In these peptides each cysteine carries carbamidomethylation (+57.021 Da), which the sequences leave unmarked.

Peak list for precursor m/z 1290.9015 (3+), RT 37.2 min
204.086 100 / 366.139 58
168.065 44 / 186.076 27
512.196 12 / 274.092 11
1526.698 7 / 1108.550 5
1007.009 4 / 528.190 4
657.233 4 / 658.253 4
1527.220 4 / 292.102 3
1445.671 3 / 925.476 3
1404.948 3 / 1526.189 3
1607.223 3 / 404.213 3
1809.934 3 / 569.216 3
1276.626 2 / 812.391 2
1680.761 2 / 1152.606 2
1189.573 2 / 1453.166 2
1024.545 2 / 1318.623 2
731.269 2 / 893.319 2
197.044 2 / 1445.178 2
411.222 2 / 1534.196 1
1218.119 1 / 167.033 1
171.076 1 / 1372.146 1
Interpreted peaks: HexNAc 204.086, HexHexNAc 366.139, HexNAc-2H2O 168.065, HexNAc-H2O 186.076, HexHexNAcFuc 512.196, NeuAc-H2O 274.092, Y2^2 1108.550, Y1^2 1007.009, Hex2HexNAc 528.190, HexHexNAcNeuAc 657.233, NeuAc 292.102, y(7) 925.476, Y0 1809.934, y(6) 812.391, y(9) 1152.606, Y3^2 1189.573, y(8) 1024.545, y(3) 411.222
Best candidate: LN(HexNAc4Hex5Fuc1NeuAc1)DTTLQVLNTWYTK via the M+1 peak
Assignment confidence: very likely, 90%
Alternatives: -
Modified residues: an N-glycan of composition HexNAc4Hex5Fuc1NeuAc1 on N2; Molecular formula: C161H257N25O83; Intensity explained: 84%; Backbone bonds with an ion: 5 of 14

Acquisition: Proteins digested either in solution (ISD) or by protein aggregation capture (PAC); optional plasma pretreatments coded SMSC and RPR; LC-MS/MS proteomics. Protease for the digest: trypsin. Note that fragmentation was by HCD.